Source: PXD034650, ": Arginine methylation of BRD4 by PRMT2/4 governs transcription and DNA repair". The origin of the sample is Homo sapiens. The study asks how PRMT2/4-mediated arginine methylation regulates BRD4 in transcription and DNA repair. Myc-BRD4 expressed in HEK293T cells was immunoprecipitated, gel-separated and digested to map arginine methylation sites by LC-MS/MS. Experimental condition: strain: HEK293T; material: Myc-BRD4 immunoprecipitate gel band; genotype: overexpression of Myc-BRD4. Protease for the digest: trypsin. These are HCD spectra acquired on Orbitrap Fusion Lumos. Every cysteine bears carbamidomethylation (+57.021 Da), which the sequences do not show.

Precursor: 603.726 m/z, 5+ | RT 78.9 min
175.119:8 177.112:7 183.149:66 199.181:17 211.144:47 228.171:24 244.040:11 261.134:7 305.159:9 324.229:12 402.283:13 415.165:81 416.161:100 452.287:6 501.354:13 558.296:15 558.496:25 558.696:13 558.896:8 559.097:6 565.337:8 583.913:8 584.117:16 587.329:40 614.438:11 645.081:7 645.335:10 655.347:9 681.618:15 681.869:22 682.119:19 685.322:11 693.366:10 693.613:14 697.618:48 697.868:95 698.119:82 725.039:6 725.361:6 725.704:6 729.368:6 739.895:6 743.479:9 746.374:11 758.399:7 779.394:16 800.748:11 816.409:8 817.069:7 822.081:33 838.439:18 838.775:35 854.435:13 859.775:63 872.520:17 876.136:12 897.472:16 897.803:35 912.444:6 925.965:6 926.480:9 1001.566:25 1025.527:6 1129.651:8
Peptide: VKPLLQVSRQEEEM[Oxidation]MAKEEELVKVR, probability 55%; else VKPLLQVSRQEEEMM[Oxidation]AKEEELVKVR, probability 40%
Species: Homo sapiens | Precursor neutral mass: 3013.594 Da
Peak annotations for the first candidate: 175.119 y1, 402.283 y3, 501.354 y4, 614.438 y5, 743.479 y6, 872.520 y7, 1001.566 y8, 1129.651 y9, 565.337 y9^2, 739.895 y12^2, 746.374 y18^3, 779.394 y19^3, 822.081 y20^3, 859.775 y21^3, 897.472 y22^3, 558.296 y23^5, 583.913 y24^5, 228.171 b2, 211.144 b2-17, 324.229 internal-PLL, 452.287 internal-PLLQ, 558.496 y23^5 iso1, 558.696 y23^5 iso2, 558.896 y23^5 iso3, 584.117 y24^5 iso1, 897.803 y22^3 iso1